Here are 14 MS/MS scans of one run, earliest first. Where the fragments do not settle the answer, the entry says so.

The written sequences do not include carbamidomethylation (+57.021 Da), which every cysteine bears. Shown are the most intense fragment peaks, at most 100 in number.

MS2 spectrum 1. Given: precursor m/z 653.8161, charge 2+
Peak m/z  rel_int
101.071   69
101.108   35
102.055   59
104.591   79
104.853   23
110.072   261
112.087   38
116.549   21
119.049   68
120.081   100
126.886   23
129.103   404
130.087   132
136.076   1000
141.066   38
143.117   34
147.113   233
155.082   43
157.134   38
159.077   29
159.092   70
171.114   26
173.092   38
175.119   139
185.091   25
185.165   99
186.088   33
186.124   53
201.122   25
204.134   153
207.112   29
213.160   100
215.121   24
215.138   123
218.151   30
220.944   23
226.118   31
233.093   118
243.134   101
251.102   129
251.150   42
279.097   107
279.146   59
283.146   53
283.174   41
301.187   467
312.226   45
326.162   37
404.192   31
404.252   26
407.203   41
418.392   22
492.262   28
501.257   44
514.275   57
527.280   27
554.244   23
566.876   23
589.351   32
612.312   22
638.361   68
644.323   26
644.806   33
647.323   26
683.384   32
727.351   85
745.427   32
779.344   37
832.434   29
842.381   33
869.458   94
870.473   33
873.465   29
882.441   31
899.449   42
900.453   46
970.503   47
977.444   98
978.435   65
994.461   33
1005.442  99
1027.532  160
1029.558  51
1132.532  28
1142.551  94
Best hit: YDGTWRPEPGK selected as M+1 [0.99]
Modified residues: none | Molecular formula: C59H84N16O18 | Observed mass: 1305.618 Da (M+1 peak) | Residues whose order the peaks leave open: P7-E8
Assignments: 147.113 y1 +K; 204.134 y2 +G; 301.187 y3 +P; 527.280 y5 +PE; 683.384 y6 +R; 869.458 y7 +W; 970.503 y8 +T; 1027.532 y9 +G; 514.275 y9^2; 1142.551 y10 +D; 279.097 b2 +YD; 779.344 b6; 1005.442 b8 +PE; 129.103 y1-H2O; 130.087 y1-NH3; 186.124 y2-H2O; 283.174 y3-H2O; 251.102 a2; 977.444 a8; 644.806 precursor-NH3^2; 141.066 internal GT-H2O; 155.082 internal PG; 159.077 internal GT; 501.257 internal GTWR; 101.108 immonium K; 102.055 immonium E; 112.087 immonium R-NH3; 136.076 immonium Y; 159.092 immonium W

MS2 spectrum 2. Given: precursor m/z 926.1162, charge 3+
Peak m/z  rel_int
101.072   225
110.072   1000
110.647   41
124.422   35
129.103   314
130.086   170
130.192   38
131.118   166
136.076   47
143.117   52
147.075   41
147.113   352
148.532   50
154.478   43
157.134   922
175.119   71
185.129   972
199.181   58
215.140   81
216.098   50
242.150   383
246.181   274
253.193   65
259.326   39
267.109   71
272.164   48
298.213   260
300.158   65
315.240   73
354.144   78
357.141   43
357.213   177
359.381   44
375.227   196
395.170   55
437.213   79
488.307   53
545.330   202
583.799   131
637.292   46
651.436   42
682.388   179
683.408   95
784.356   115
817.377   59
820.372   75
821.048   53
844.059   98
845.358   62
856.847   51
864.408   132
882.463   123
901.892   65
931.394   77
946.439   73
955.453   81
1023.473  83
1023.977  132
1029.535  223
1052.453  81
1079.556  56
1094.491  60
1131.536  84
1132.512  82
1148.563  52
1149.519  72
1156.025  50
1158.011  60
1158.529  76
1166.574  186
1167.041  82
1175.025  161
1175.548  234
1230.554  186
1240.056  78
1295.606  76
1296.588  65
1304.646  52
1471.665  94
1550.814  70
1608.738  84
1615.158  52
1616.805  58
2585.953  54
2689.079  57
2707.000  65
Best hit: ALLQSSEHYEQANHHFAEHGIEVK selected as M+2 [0.99]
Modified residues: none | Molecular formula: C122H180N36O39 | Observed mass: 2775.327 Da (M+2 peak) | Residues whose order the peaks leave open: A1-L2, S6-E7, H8-E10, Q11-N13, A17-E18
Assignments: 147.113 y1 +K; 246.181 y2 +V; 375.227 y3 +E; 488.307 y4 +I; 545.330 y5 +G; 682.388 y6 +H; 882.463 y8 +AE; 1029.535 y9 +F; 1166.574 y10 +H; 583.799 y10^2; 1616.805 y14; 1023.473 y17^2 +HYE; 1131.536 y19^2 +SE; 1175.025 y20^2 +S; 1295.606 y22^2 +LQ; 185.129 b2 +AL; 298.213 b3 +L; 1158.529 b10; 1471.665 b13 +QAN; 1608.738 b14 +H; 129.103 y1-H2O; 130.086 y1-NH3; 357.213 y3-H2O; 1148.563 y10-H2O; 946.439 y16-NH3^2; 1230.554 y21-NH3^2; 864.408 b15-H2O^2; 157.134 a2; 216.098 internal QS; 242.150 internal LQ; 267.109 internal EH; 300.158 internal GIE; 395.170 internal AEHG; 437.213 internal EHGI; 101.072 immonium Q; 110.072 immonium H; 136.076 immonium Y; 1023.977 y17^2 isotope

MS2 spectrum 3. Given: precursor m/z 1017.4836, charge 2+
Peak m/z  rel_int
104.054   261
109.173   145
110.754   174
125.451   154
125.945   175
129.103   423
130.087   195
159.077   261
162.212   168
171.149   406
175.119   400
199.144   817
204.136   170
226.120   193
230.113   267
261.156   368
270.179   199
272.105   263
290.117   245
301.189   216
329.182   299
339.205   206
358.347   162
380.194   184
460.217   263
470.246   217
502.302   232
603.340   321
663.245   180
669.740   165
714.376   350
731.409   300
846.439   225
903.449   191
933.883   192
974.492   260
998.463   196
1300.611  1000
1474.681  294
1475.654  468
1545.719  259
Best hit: VVMSAASSPNDAGDQTGAINK selected as M+1 [0.99]
Modified residues: none | Molecular formula: C82H137N25O33S | Observed mass: 2032.953 Da (M+1 peak) | Residues whose order the peaks leave open: M3-A5, P9-D11, G17-I19, N20-K21
Assignments: 261.156 y2 +NK; 502.302 y5 +GAI; 603.340 y6 +T; 731.409 y7 +Q; 846.439 y8 +D; 903.449 y9 +G; 974.492 y10 +A; 1300.611 y13 +PND; 1474.681 y15 +SS; 1545.719 y16 +A; 199.144 b2 +VV; 129.103 y1-H2O; 130.087 y1-NH3; 714.376 y7-NH3; 470.246 b5-H2O; 171.149 a2; 159.077 internal SA; 230.113 internal QT; 272.105 internal MSA-H2O; 290.117 internal MSA; 104.054 immonium M

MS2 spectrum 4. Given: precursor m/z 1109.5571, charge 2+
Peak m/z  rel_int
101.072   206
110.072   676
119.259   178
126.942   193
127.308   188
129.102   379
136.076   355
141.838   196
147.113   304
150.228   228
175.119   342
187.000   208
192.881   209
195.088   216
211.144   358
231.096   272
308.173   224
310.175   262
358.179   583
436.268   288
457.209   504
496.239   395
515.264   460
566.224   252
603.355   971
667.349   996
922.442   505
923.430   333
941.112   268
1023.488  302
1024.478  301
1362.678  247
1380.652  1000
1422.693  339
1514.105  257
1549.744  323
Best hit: KLGHNEQDTPSLTQPLM[Oxidation]YK selected as M+2 [0.90]
Modified residues: oxidation on M17 | Molecular formula: C96H154N26O32S | Observed mass: 2217.100 Da (M+2 peak) | Residues whose order the peaks leave open: K1-H4, N5-D8, P10-Q14, P15-L16
Assignments: 147.113 y1 +K; 310.175 y2 +Y; 457.209 y3 +M[Oxidation]; 667.349 y5 +PL; 436.268 b4; 922.442 b8; 1023.488 b9 +T; 1549.744 b14; 129.102 y1-H2O; 603.355 y5-CH4SO; 308.173 internal LGH; 358.179 internal PLM[Oxidation]; 101.072 immonium Q; 110.072 immonium H; 136.076 immonium Y

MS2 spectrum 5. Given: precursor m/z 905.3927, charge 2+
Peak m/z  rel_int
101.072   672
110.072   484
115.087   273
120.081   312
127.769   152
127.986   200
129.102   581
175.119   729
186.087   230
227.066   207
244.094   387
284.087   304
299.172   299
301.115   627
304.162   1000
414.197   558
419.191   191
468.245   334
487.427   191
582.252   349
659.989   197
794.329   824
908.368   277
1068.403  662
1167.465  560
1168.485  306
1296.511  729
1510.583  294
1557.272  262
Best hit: LGQDVEVCNPDYDER selected as M+1 [0.99]
Modified residues: only the fixed ones | Molecular formula: C74H113N21O30S | Observed mass: 1808.771 Da (M+1 peak) | Residues whose order the peaks leave open: L1-Q3, P10-D11
Assignments: 175.119 y1 +R; 304.162 y2 +E; 419.191 y3 +D; 582.252 y4 +Y; 794.329 y6 +PD; 908.368 y7 +N; 1068.403 y8 +C; 1167.465 y9 +V; 1296.511 y10 +E; 1510.583 y12 +DV; 299.172 b3 +LGQ; 414.197 b4 +D; 186.087 internal GQ; 244.094 internal QD; 301.115 internal GQD; 101.072 immonium Q

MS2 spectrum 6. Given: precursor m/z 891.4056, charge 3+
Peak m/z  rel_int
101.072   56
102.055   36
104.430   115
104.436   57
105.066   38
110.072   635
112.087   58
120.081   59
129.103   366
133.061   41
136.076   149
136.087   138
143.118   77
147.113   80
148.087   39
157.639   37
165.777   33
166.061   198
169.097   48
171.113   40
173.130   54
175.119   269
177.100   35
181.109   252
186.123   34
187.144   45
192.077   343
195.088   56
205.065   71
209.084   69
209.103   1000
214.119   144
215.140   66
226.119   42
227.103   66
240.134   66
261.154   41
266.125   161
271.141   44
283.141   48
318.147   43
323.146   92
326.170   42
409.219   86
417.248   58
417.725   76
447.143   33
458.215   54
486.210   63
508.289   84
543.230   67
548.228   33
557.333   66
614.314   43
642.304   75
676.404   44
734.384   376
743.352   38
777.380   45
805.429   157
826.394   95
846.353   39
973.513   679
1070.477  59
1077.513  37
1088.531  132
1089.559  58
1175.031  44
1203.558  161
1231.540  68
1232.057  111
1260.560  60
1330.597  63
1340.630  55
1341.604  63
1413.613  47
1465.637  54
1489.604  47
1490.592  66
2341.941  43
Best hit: AHGGYGVTLECGQHDDPAAPEVAYR selected as M+2 [0.95]
Modified residues: only the fixed ones | Molecular formula: C114H168N34O39S | Observed mass: 2671.195 Da (M+2 peak) | Residues whose order the peaks leave open: A1-H2, L9-Q13, P17-A18, P20-E21, A23-Y24
Assignments: 175.119 y1 +R; 409.219 y3 +AY; 508.289 y4 +V; 734.384 y6 +PE; 805.429 y7 +A; 973.513 y9 +PA; 1088.531 y10 +D; 1203.558 y11 +D; 1340.630 y12 +H; 1231.540 y23^2; 209.103 b2 +AH; 266.125 b3 +G; 323.146 b4 +G; 486.210 b5 +Y; 543.230 b6 +G; 642.304 b7 +V; 743.352 b8 +T; 1330.597 b13; 181.109 a2; 458.215 a5; 143.118 internal VA-CO; 169.097 internal PA; 171.113 internal VA; 187.144 internal TL-CO; 195.088 internal HG; 215.140 internal TL; 227.103 internal PE; 240.134 internal PAA; 326.170 internal PEV; 101.072 immonium Q; 102.055 immonium E; 110.072 immonium H; 112.087 immonium R-NH3; 136.076 immonium Y

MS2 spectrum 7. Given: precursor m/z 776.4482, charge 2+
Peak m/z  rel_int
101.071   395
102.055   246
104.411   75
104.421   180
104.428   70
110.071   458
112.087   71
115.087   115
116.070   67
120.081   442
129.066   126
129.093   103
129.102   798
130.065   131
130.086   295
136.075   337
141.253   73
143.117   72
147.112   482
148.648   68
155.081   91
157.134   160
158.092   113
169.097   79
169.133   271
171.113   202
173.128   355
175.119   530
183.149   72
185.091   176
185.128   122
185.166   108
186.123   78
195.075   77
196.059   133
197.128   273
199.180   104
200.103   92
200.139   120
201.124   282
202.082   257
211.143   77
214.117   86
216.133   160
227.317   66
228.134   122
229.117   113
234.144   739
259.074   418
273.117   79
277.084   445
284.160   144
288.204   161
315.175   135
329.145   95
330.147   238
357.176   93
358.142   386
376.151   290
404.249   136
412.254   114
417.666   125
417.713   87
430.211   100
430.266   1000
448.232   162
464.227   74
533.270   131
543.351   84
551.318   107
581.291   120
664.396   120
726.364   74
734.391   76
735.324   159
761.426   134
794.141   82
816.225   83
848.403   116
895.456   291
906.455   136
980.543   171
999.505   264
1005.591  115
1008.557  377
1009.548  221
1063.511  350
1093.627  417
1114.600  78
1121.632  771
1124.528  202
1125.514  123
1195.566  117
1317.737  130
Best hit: SARPPESVALLPVSK selected as M+1 [0.85]
Modified residues: none | Molecular formula: C69H119N19O21 | Observed mass: 1550.882 Da (M+1 peak) | Residues whose order the peaks leave open: S1-R3, P4-A9, P12-V13
Assignments: 147.112 y1 +K; 234.144 y2 +S; 430.266 y4 +PV; 543.351 y5 +L; 315.175 b3 +SAR; 895.456 b9; 448.232 b9^2; 1008.557 b10 +L; 1121.632 b11 +L; 1317.737 b13 +PV; 129.102 y1-H2O; 130.086 y1-NH3; 216.133 y2-H2O; 412.254 y4-H2O; 980.543 a10; 1093.627 a11; 284.160 internal PVS; 581.291 internal PPESVA; 102.055 immonium E; 112.087 immonium R-NH3

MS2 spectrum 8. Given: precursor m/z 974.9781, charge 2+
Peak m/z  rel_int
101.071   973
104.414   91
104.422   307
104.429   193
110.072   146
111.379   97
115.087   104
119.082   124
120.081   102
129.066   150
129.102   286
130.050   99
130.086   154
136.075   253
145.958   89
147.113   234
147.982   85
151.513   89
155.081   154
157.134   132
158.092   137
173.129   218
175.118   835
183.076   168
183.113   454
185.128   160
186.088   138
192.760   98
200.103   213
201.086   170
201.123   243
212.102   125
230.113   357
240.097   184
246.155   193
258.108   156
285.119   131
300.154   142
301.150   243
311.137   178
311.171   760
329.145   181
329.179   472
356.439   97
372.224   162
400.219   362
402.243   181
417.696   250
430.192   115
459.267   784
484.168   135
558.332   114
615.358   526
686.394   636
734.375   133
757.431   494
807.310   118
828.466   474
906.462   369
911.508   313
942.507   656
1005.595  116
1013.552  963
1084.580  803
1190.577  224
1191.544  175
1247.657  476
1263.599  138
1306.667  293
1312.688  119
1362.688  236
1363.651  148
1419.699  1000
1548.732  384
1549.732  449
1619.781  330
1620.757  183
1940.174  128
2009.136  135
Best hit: VTQAEGDYAANAAAGVGGVAR selected as M+1 [0.99]
Modified residues: none | Molecular formula: C81H130N26O30 | Observed mass: 1947.942 Da (M+1 peak) | Residues whose order the peaks leave open: V1-T2, G18-V19
Assignments: 175.118 y1 +R; 246.155 y2 +A; 402.243 y4 +GV; 459.267 y5 +G; 558.332 y6 +V; 615.358 y7 +G; 686.394 y8 +A; 757.431 y9 +A; 828.466 y10 +A; 942.507 y11 +N; 1013.552 y12 +A; 1084.580 y13 +A; 1247.657 y14 +Y; 1362.688 y15 +D; 1419.699 y16 +G; 1548.732 y17 +E; 1619.781 y18 +A; 201.123 b2 +VT; 329.179 b3 +Q; 400.219 b4 +A; 1191.544 b12; 158.092 y1-NH3; 183.113 b2-H2O; 311.171 b3-H2O; 173.129 a2; 372.224 a4; 129.066 internal AG; 183.076 internal AE-H2O; 186.088 internal AN; 200.103 internal QA; 201.086 internal AE; 212.102 internal TQ-H2O; 230.113 internal TQ; 240.097 internal AEG-H2O; 258.108 internal AEG; 301.150 internal TQA; 311.137 internal QAE-H2O; 329.145 internal QAE; 430.192 internal TQAE; 101.071 immonium Q; 136.075 immonium Y; 1549.732 y17 isotope

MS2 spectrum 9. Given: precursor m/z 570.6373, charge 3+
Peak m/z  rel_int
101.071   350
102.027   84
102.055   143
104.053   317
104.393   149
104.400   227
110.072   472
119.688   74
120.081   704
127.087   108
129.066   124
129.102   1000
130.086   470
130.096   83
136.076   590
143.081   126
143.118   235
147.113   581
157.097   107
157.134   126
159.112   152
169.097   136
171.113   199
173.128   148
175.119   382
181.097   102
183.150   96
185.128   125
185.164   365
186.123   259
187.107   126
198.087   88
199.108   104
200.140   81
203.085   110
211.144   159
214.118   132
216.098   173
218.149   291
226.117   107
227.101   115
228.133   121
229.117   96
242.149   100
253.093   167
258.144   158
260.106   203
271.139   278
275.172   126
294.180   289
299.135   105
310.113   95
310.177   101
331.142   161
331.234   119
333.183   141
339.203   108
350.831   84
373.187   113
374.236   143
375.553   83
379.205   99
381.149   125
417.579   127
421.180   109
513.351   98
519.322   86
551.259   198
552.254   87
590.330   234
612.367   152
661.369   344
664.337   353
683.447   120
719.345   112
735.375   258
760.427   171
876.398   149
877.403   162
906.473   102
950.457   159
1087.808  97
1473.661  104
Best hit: VAAHGDIATNVAMQLAK [0.99]
Modified residues: none | Molecular formula: C73H124N22O23S | Mass error: -1.7 ppm | Observed mass: 1708.890 Da | Residues whose order the peaks leave open: V1-A2, G5-D6, T9-N10, M13-Q14
Assignments: 147.113 y1 +K; 218.149 y2 +A; 331.234 y3 +L; 590.330 y5 +MQ; 661.369 y6 +A; 760.427 y7 +V; 171.113 b2 +VA; 242.149 b3 +A; 379.205 b4 +H; 551.259 b6 +GD; 664.337 b7 +I; 735.375 b8 +A; 950.457 b10 +TN; 129.102 y1-H2O; 130.086 y1-NH3; 200.140 y2-H2O; 143.118 a2; 310.113 internal HGD; 331.142 internal AMQ; 373.187 internal MQL; 381.149 internal AHGD; 101.071 immonium Q; 104.053 immonium M; 110.072 immonium H

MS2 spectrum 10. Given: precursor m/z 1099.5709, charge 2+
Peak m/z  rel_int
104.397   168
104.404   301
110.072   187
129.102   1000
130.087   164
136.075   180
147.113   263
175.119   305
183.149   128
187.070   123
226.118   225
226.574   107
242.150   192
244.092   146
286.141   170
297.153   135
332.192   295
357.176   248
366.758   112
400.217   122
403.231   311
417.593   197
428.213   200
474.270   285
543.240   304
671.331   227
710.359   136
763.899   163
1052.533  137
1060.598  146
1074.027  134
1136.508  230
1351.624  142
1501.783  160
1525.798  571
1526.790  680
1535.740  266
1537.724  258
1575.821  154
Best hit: AGLDADKPPKTWEELAAAGQK selected as M+2 [0.90]
Modified residues: none | Molecular formula: C97H154N26O32 | Observed mass: 2197.127 Da (M+2 peak) | Residues whose order the peaks leave open: A1-L3, P8-A16, G19-Q20
Assignments: 147.113 y1 +K; 332.192 y3 +GQ; 403.231 y4 +A; 474.270 y5 +A; 1525.798 y14; 242.150 b3 +AGL; 357.176 b4 +D; 428.213 b5 +A; 543.240 b6 +D; 671.331 b7 +K; 129.102 y1-H2O; 130.087 y1-NH3; 400.217 a5; 286.141 internal GLD; 1526.790 y14 isotope

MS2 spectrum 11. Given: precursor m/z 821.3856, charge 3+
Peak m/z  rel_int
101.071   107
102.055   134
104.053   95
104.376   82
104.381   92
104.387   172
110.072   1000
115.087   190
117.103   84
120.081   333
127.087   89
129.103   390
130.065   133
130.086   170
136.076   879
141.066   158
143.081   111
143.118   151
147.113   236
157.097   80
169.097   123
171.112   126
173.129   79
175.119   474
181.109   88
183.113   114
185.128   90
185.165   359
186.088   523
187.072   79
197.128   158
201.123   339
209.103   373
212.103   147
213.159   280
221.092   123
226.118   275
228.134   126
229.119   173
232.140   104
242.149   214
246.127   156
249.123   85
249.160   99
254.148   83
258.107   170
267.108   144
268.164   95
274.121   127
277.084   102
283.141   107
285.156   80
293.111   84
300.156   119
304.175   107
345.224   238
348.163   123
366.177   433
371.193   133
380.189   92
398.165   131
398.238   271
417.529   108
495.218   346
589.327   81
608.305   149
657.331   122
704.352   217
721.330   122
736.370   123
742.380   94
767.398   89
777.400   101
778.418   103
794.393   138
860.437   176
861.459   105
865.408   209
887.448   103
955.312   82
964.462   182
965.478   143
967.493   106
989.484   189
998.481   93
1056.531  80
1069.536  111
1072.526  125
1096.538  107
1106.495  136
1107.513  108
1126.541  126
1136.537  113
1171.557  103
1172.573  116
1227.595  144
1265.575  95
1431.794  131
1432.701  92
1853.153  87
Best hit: DIHELQEVPN[Deamidated]ADGALHM[Oxidation]NDIGR selected as M+1 [0.80] / DIHELQEVPNADGALHM[Oxidation]NDIGR selected as M+2 [0.05]
Observed mass: 2461.135 Da (M+1 peak)
Assignments (best match): 175.119 y1 +R; 232.140 y2 +G; 345.224 y3 +I; 721.330 y6 +M[Oxidation]ND; 229.119 b2 +DI; 366.177 b3 +H; 495.218 b4 +E; 608.305 b5 +L; 736.370 b6 +Q; 865.408 b7 +E; 964.462 b8 +V; 657.331 y6-CH4SO; 794.393 y7-CH4SO; 348.163 b3-H2O; 1106.495 b20-H2O^2; 201.123 a2; 242.149 internal GAL; 371.193 internal ELQ; 101.071 immonium Q; 102.055 immonium E; 104.053 immonium M; 110.072 immonium H

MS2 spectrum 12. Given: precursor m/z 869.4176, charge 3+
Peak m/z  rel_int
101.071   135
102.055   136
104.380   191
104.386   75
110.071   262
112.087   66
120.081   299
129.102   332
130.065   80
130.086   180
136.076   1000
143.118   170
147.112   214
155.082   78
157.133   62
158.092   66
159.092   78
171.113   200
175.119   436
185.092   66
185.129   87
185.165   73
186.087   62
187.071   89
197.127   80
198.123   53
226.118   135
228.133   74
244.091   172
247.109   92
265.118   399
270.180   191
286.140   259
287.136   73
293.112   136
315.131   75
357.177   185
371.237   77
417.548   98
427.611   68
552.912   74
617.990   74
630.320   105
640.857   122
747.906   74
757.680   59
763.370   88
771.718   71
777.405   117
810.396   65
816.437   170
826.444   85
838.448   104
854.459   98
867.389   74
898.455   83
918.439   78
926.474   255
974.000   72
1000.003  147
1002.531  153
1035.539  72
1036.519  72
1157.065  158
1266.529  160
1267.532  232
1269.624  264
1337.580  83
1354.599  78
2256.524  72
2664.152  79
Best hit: YEGGEAFGYHVDNALRPVPGTAER selected as M+1 [0.90]
Modified residues: none | Molecular formula: C115H169N33O37 | Observed mass: 2605.231 Da (M+1 peak) | Residues whose order the peaks leave open: Y1-E2, G3-E5, G8-Y9, V11-D12, N13-R16, P17-V18, P19-E23
Assignments: 175.119 y1 +R; 630.320 y6; 826.444 y8 +PV; 640.857 y12^2; 747.906 y14^2 +VD; 816.437 y15^2 +H; 926.474 y17^2 +GY; 1000.003 y18^2 +F; 1035.539 y19^2 +A; 1157.065 y22^2 +GGE; 771.718 y22^3; 293.112 b2 +YE; 158.092 y1-NH3; 287.136 y2-NH3; 265.118 a2; 244.091 internal EGG; 315.131 internal GGEA; 102.055 immonium E; 110.071 immonium H; 112.087 immonium R-NH3; 120.081 immonium F; 136.076 immonium Y

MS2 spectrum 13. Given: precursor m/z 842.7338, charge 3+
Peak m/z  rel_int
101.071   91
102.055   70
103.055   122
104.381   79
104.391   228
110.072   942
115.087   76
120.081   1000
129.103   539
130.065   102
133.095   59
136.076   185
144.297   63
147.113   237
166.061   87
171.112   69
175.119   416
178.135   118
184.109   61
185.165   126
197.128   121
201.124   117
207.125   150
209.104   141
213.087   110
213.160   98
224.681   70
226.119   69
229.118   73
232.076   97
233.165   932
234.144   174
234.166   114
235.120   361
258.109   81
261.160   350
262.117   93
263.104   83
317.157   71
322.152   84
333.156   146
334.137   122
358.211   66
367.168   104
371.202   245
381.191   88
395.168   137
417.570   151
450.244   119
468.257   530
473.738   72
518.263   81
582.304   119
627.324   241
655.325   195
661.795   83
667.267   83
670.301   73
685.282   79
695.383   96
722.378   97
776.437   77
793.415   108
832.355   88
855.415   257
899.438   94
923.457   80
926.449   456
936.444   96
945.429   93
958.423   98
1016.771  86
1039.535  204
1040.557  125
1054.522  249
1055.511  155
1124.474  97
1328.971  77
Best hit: LFADAHPDGGDKDFLACLNPHSK selected as M+1 [0.99]
Modified residues: only the fixed ones | Molecular formula: C111H165N31O35S | Observed mass: 2525.180 Da (M+1 peak) | Residues whose order the peaks leave open: L1-F2, A3-A5, P7-D13
Assignments: 147.113 y1 +K; 234.144 y2 +S; 371.202 y3 +H; 468.257 y4 +P; 582.304 y5 +N; 695.383 y6 +L; 855.415 y7 +C; 926.449 y8 +A; 1039.535 y9 +L; 261.160 b2 +LF; 518.263 b5 +ADA; 655.325 b6 +H; 670.301 b13^2; 129.103 y1-H2O; 450.244 y4-H2O; 226.119 y4-NH3^2; 233.165 a2; 627.324 a6; 207.125 internal HP-CO; 209.104 internal AH; 213.087 internal PD; 232.076 internal AC; 235.120 internal HP; 258.109 internal ADA; 263.104 internal DF; 322.152 internal PHS; 334.137 internal FAD; 395.168 internal ADAH; 110.072 immonium H; 120.081 immonium F

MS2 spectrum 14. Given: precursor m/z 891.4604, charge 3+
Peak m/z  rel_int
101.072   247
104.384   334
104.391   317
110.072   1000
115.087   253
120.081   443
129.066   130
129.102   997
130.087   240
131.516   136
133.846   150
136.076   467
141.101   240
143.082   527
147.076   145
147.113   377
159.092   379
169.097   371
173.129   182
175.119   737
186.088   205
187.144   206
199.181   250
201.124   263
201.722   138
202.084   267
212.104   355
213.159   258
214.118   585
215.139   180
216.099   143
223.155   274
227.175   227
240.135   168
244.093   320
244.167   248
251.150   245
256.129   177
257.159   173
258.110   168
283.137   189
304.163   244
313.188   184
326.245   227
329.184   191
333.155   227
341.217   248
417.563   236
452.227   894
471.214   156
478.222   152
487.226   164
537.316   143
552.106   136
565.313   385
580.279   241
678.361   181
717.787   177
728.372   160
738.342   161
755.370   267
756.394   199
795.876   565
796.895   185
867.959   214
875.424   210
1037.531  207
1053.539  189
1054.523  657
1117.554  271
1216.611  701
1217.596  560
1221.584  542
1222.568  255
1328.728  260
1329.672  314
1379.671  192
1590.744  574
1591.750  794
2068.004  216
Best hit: AAAADGAQVLLVPNASPYNTGKQEER selected as M+2 [0.90]
Modified residues: none | Molecular formula: C114H184N34O40 | Observed mass: 2671.359 Da (M+2 peak) | Residues whose order the peaks leave open: A4-V9, L10-V12, P13-N14, A15-S16, P17-E24
Assignments: 175.119 y1 +R; 304.163 y2 +E; 1221.584 y10; 1379.671 y12 +AS; 1590.744 y14 +PN; 795.876 y14^2; 143.082 b2 +AA; 214.118 b3 +A; 755.370 b9; 728.372 y6-H2O; 738.342 b9-NH3; 115.087 a2; 244.093 internal ADG; 256.129 internal ASP; 258.110 internal AAD; 326.245 internal VLL; 341.217 internal QVL; 101.072 immonium Q; 136.076 immonium Y; 1591.750 y14 isotope

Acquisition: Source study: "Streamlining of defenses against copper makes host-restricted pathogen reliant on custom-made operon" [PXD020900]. Sample source (organism): Bordetella bronchiseptica. Sample conditions: material: cells; medium: Stainer-Scholte medium. Digestion: trypsin. The mass spectrometer was Q Exactive.